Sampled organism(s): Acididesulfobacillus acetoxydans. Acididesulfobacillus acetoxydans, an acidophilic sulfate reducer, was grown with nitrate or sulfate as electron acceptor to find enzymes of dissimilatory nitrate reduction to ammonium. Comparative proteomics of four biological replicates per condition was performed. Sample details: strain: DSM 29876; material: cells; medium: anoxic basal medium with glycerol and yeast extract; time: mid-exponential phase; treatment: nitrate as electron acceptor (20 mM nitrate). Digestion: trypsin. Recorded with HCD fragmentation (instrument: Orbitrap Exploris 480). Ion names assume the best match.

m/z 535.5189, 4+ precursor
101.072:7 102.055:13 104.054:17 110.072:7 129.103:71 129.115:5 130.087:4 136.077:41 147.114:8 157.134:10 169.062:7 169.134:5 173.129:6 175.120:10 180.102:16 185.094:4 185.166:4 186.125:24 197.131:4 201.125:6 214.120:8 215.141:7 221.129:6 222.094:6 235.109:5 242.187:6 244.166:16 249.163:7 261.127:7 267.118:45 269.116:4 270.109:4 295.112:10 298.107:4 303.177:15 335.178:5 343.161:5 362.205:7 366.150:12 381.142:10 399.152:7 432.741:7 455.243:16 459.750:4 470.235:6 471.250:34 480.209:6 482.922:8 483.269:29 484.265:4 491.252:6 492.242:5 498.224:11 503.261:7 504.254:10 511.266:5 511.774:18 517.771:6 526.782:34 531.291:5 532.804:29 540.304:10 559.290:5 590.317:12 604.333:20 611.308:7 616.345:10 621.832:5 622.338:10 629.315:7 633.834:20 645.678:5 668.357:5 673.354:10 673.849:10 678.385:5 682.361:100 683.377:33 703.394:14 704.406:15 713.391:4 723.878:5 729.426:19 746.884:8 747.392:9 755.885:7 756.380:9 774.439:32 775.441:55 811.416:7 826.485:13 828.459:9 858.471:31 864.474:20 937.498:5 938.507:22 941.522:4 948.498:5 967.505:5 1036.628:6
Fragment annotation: 175.120 y1 +R, 483.269 y8++, 532.804 y9++ +V, 590.317 y10++ +D, 633.834 y11++ +S, 682.361 y12++ +P, 455.243 y12+++, 755.885 y13++ +M(+15.99), 504.254 y13+++, 503.261 y18++++, 629.315 b6, 948.498 y8-NH3, 673.354 y12-H2O++, 673.849 y12-NH3++, 723.878 y13-CH4SO++, 169.062 b2-H2O, 298.107 b3-H2O, 399.152 b4-H2O, 498.224 b5-H2O, 611.308 b6-H2O, 102.055 a1, 104.054 Imm-M, 110.072 Imm-H, 129.115 Imm-R, 756.380 y13++ isotope
Interpretation: EGETVIM(+15.99)PSDVPHSLEARR
Conf.: 0.90
Alternative assignments: n/a
Modifications: oxidation on M7 | Calculated monoisotopic mass: 2138.0426 Da | Precursor mass error: +1.8 ppm | Explained intensity: 28% | Backbone bonds with an ion: 8 of 18 | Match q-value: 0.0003 | Organism: Acididesulfobacillus acetoxydans | Measured neutral mass: 2138.046 Da | Order taken from the database: G2-I6, P12-R18
Probable second peptide in the scan: MYAVIETGGK [z=2] - 147.114 y1, 295.112 b2, 362.205 y4, 366.150 b3, 491.252 y5, 604.333 y6, 774.439 y8, 937.498 y9